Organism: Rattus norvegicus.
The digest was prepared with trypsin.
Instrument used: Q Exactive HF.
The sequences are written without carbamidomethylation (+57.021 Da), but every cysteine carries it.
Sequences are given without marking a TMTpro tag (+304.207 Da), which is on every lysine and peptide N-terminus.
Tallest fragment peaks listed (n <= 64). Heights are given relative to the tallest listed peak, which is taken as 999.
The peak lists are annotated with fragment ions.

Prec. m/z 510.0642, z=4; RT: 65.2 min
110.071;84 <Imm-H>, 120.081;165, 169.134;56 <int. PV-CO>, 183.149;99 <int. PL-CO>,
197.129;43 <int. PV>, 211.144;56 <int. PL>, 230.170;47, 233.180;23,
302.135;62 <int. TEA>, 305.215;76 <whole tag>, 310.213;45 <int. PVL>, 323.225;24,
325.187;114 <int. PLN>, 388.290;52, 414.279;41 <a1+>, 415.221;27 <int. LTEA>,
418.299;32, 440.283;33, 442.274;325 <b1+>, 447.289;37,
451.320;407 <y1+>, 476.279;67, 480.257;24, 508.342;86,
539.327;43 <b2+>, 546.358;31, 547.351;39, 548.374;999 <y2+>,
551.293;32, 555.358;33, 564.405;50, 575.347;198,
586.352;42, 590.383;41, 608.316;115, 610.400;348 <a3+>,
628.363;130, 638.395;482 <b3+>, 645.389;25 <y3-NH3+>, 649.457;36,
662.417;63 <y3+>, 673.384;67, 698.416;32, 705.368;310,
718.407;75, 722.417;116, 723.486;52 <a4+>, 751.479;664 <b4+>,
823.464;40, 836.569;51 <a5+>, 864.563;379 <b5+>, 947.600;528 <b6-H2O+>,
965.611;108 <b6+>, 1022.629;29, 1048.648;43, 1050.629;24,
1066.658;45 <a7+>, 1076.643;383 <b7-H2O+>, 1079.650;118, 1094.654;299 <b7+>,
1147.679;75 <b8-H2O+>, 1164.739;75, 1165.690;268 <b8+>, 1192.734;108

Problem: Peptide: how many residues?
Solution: 13 residues long.

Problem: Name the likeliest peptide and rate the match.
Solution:
#1 HPVLLTEAPLNPK (prob. 99%)